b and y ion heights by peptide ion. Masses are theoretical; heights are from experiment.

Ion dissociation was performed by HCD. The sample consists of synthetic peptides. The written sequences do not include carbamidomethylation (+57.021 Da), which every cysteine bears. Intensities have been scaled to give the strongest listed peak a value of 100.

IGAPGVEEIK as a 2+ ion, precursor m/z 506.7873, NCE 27
147.113 : 2 = y1
171.113 : 39 = b2
242.150 : 24 = b3
260.197 : 5 = y2
386.216 : 100 = y7++
389.239 : 1 = y3
421.735 : 22 = y8++
518.282 : 3 = y4
617.350 : 1 = y5
674.372 : 9 = y6
753.378 : 2 = b8
771.425 : 66 = y7
842.462 : 8 = y8
899.483 : 33 = y9

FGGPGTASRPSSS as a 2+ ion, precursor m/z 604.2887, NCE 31
193.082 : 2 = y2
205.097 : 14 = b2
262.119 : 14 = b3
359.171 : 2 = b4
377.167 : 16 = y4
416.193 : 7 = b5
464.735 : 39 = b10++
473.733 : 100 = y10++
502.244 : 37 = y11++
517.241 : 3 = b6
530.755 : 5 = y12++
533.268 : 8 = y5
551.767 : 4 = b12++
620.300 : 40 = y6
691.337 : 56 = y7
792.385 : 26 = y8
831.411 : 15 = b9
849.406 : 39 = y9
928.464 : 3 = b10
946.459 : 15 = y10
1003.480 : 10 = y11
1060.502 : 19 = y12

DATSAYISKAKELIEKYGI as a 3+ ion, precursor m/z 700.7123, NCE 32
132.102 : 9 = y1
187.071 : 100 = b2
189.123 : 14 = y2
288.119 : 46 = b3
352.187 : 19 = y3
361.708 : 2 = y6++
375.151 : 5 = b4
446.188 : 12 = b5
480.282 : 34 = y4
546.819 : 7 = y9++
582.337 : 3 = y10++
609.324 : 35 = y5
646.385 : 8 = y11++
689.901 : 48 = y12++
722.408 : 24 = y6
746.443 : 43 = y13++
827.974 : 63 = y14++
835.492 : 16 = y7
863.493 : 54 = y15++
907.009 : 63 = y16++
957.533 : 38 = y17++
964.535 : 11 = y8
1008.500 : 3 = b10
1092.630 : 8 = y9
1163.667 : 7 = y10
1378.794 : 3 = y12

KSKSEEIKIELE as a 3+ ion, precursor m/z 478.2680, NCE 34
148.060 : 100 = y1
216.134 : 11 = b2
261.145 : 17 = y2
344.229 : 3 = b3
345.177 : 2 = b6++
401.719 : 4 = b7++
465.766 : 8 = b8++
522.308 : 12 = b9++
560.304 : 3 = b5
586.830 : 21 = b10++
609.335 : 1 = y10++
631.366 : 6 = y5
643.372 : 10 = b11++
652.851 : 5 = y11++
689.346 : 5 = b6
744.450 : 3 = y6
802.430 : 14 = b7
930.525 : 4 = b8
1043.609 : 2 = b9

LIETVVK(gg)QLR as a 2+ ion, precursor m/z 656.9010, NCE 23
175.119 : 21 = y1
227.175 : 43 = b2
288.203 : 12 = y2
356.218 : 23 = b3
379.238 : 2 = y5++
416.262 : 28 = y3
428.772 : 3 = y6++
457.266 : 15 = b4
479.296 : 8 = y7++
543.817 : 73 = y8++
556.334 : 24 = b5
600.359 : 18 = y9++
655.403 : 16 = b6
658.399 : 52 = y4
757.468 : 100 = y5
856.536 : 28 = y6
897.540 : 15 = b7
957.584 : 47 = y7
1025.599 : 8 = b8
1086.627 : 68 = y8
1138.683 : 19 = b9

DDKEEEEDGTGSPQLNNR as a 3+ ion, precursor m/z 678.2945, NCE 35
175.119 : 7 = y1
231.061 : 4 = b2
289.162 : 6 = y2
359.156 : 3 = b3
371.204 : 59 = y6++
403.205 : 23 = y3
414.720 : 3 = y7++
438.167 : 1 = b7++
488.199 : 11 = b4
495.680 : 1 = b8++
516.289 : 42 = y4
617.241 : 10 = b5
644.347 : 32 = y5
741.400 : 100 = y6
746.284 : 10 = b6
828.432 : 12 = y7
875.326 : 6 = b7
885.454 : 23 = y8
986.501 : 2 = y9
990.353 : 6 = b8
1043.523 : 2 = y10
1047.375 : 3 = b9
1158.550 : 1 = y11
1292.476 : 1 = b12

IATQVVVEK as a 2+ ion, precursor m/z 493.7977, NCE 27
147.113 : 10 = y1
185.128 : 62 = b2
276.155 : 10 = y2
286.176 : 8 = b3
351.213 : 3 = y6++
375.224 : 17 = y3
401.737 : 39 = y7++
414.235 : 3 = b4
437.256 : 3 = y8++
474.292 : 22 = y4
513.303 : 3 = b5
573.361 : 39 = y5
612.372 : 2 = b6
701.419 : 24 = y6
802.467 : 100 = y7
873.504 : 53 = y8

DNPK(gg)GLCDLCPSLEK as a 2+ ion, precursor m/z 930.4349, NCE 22
230.077 : 1 = b2
276.155 : 3 = y2
389.239 : 1 = y3
476.271 : 1 = y4
569.268 : 5 = b4
573.324 : 12 = y5
733.355 : 5 = y6
739.373 : 2 = b6
815.900 : 100 = y13++
846.439 : 3 = y7
872.921 : 11 = y14++
899.404 : 2 = b7
961.466 : 3 = y8
1121.497 : 7 = y9
1127.515 : 3 = b9
1234.581 : 3 = y10
1287.546 : 6 = b10
1291.602 : 18 = y11
1584.714 : 1 = b13

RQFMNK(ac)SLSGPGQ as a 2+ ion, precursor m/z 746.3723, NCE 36
147.076 : 41 = y1
204.098 : 38 = y2
285.167 : 8 = b2
301.151 : 100 = y3
358.172 : 43 = y4
424.216 : 9 = b6++
445.204 : 9 = y5
563.276 : 8 = b4
677.319 : 19 = b5
847.424 : 19 = b6
934.456 : 23 = b7
1047.540 : 19 = b8
1134.572 : 32 = b9
1191.594 : 63 = b10

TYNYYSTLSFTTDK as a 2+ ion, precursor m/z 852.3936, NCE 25
147.113 : 2 = y1
262.140 : 4 = y2
265.118 : 39 = b2
363.187 : 8 = y3
379.161 : 44 = b3
464.235 : 14 = y4
542.225 : 26 = b4
611.304 : 10 = y5
698.336 : 35 = y6
705.288 : 8 = b5
720.338 : 5 = y12++
792.320 : 1 = b6
801.870 : 1 = y13++
811.420 : 16 = y7
912.467 : 25 = y8
999.499 : 88 = y9
1006.452 : 2 = b8
1162.563 : 100 = y10
1325.626 : 40 = y11
1439.669 : 51 = y12

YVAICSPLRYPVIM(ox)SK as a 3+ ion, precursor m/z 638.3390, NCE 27
147.113 : 1 = y1
234.145 : 3 = y2
263.139 : 25 = b2
334.176 : 10 = b3
381.180 : 3 = y3
447.260 : 1 = b4
494.264 : 2 = y4
610.347 : 3 = y10++
653.863 : 6 = y11++
690.385 : 2 = y6
733.878 : 24 = y12++
790.420 : 17 = y13++
825.939 : 100 = y14++
875.473 : 6 = y15++

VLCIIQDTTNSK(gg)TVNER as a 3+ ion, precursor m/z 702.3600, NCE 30
175.119 : 21 = y1
213.160 : 56 = b2
304.162 : 18 = y2
373.190 : 90 = b3
418.204 : 51 = y3
430.733 : 8 = y6++
474.249 : 14 = y7++
486.274 : 18 = b4
517.273 : 37 = y4
531.270 : 10 = y8++
581.794 : 12 = y9++
599.359 : 3 = b5
618.321 : 100 = y5
632.318 : 13 = y10++
689.831 : 24 = y11++
753.861 : 39 = y12++
810.403 : 85 = y13++
842.444 : 5 = b7
844.438 : 3 = b14++
860.458 : 32 = y6
866.945 : 26 = y14++
946.960 : 46 = y15++
947.490 : 71 = y7
1003.502 : 4 = y16++
1061.533 : 44 = y8
1162.581 : 35 = y9
1263.629 : 31 = y10
1378.656 : 44 = y11
1506.714 : 25 = y12
1619.798 : 6 = y13

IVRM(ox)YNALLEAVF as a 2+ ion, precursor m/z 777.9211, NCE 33
166.086 : 16 = y1
213.160 : 3 = b2
265.155 : 25 = y2
336.192 : 2 = y3
369.261 : 4 = b3
397.205 : 6 = b6++
432.723 : 66 = b7++
465.234 : 2 = y4
489.266 : 76 = b8++
516.296 : 3 = b4
545.807 : 41 = b9++
610.329 : 32 = b10++
645.847 : 3 = b11++
679.360 : 4 = b5
793.403 : 9 = b6
864.440 : 60 = b7
977.524 : 100 = b8
1090.608 : 24 = b9
1219.650 : 19 = b10
1290.688 : 32 = b11

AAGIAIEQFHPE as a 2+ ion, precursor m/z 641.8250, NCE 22
143.081 : 5 = b2
148.060 : 4 = y1
200.103 : 15 = b3
245.113 : 14 = y2
313.187 : 45 = b4
382.172 : 12 = y3
384.224 : 36 = b5
450.217 : 2 = y7++
485.735 : 6 = y8++
497.308 : 19 = b6
529.241 : 12 = y4
542.277 : 6 = y9++
570.788 : 16 = y10++
606.306 : 4 = y11++
626.351 : 7 = b7
657.299 : 16 = y5
754.409 : 5 = b8
786.342 : 50 = y6
899.426 : 51 = y7
901.478 : 4 = b9
970.463 : 100 = y8
1038.537 : 7 = b10
1083.547 : 3 = y9
1140.568 : 8 = y10